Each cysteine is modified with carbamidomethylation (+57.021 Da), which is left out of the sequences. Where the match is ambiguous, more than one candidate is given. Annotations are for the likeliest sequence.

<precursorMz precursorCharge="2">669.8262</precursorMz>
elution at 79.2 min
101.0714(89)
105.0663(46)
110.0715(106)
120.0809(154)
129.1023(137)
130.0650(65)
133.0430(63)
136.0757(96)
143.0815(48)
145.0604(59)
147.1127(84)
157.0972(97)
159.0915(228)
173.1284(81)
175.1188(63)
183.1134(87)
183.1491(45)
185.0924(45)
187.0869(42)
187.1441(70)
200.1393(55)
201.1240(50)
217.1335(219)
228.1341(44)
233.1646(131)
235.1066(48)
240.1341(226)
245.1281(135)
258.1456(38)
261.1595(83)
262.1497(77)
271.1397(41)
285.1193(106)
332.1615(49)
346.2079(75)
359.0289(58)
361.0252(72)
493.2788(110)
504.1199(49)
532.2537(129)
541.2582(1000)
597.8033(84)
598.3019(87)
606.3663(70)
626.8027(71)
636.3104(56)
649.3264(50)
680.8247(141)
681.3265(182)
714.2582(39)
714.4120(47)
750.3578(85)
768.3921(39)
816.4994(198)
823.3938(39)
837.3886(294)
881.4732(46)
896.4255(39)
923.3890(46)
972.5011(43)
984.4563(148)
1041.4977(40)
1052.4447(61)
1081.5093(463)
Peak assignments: y1 +R = 175.1188 | y2 +S = 262.1497 | y5 +TCI = 636.3104 | y6 +N = 750.3578 | y7 +S = 837.3886 | y8 +F = 984.4563 | y9 +P = 1081.5093 | y9^2 = 541.2582 | y10^2 +L = 597.8033 | b1 +[Carbamyl]-T = 145.0604 | b2 +L = 258.1456 | y2-NH3 = 245.1281 | y9-H2O^2 = 532.2537 | b2-H2O = 240.1341 | int IS-CO = 173.1284 | int IS-H2O = 183.1134 | int IS = 201.1240 | int FS = 235.1066 | int PFS = 332.1615 | imm F = 120.0809 | imm C(cam) = 133.0430 | y10^2 M+1 = 598.3019
Call: [Carbamyl]-TLPFSNTCISR
Match confidence: secure, 99%
Elemental formula: C56H91N17O19S
Monoisotopic mass: 1337.6398 Da
Error: -1.4 ppm
Intensity explained: 51%
From protein: DNA endonuclease RBBP8 (RBBP8, Q99708)
Measured neutral mass: 1337.638 Da
Residues whose order the peaks leave open: T7-I9

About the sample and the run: The sample material stems from Homo sapiens. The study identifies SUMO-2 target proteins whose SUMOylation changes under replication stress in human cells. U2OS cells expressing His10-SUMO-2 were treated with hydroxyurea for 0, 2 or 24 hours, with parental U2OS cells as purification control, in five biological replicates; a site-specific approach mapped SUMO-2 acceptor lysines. Sample conditions: strain: U2OS; treatment: hydroxyurea; time: 24 h; extract: His10-SUMO-2 conjugate purification (denaturing). For digestion, trypsin was used. Acquired with HCD fragmentation.